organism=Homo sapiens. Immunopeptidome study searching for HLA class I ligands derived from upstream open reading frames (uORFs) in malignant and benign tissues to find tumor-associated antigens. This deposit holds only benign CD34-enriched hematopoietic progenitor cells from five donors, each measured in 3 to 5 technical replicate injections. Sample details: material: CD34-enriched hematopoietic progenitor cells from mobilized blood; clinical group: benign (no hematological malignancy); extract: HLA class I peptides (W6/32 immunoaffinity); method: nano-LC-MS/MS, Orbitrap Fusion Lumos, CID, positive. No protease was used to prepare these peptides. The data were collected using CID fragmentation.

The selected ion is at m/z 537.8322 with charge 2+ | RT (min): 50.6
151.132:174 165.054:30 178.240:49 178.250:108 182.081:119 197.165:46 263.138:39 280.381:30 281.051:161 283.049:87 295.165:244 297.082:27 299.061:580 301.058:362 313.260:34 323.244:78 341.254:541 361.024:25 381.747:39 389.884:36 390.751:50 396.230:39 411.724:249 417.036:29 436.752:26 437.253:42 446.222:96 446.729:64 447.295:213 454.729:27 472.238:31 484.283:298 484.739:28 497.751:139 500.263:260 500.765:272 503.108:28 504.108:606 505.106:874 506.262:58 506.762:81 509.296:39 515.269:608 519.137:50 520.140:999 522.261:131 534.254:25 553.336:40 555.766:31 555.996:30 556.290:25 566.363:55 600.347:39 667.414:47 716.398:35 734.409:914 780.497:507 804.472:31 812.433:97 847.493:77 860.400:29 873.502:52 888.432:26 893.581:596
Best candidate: KVLPQTILY (prob. 0.99)
PTMs: none
Molecular formula: C52H87N11O13
Precursor mass error: +1.3 ppm
Matched intensity: 34%
Backbone bonds with an ion: 6 of 8
Protein match: E3 ubiquitin-protein ligase RNF216 (RNF216, Q9NWF9)
Protein's organism: Homo sapiens
Labelled peaks:
y1: 182.081
y2: 295.165
a3: 313.260
b3-H2O: 323.244
b3: 341.254
b7-H2O++: 381.747
b7++: 390.751
b8++: 447.295
y4: 509.296
internal PQTIL: 553.336
b5: 566.363
b6: 667.414
y6-H2O: 716.398
y6: 734.409
b7: 780.497
y7: 847.493
b8: 893.581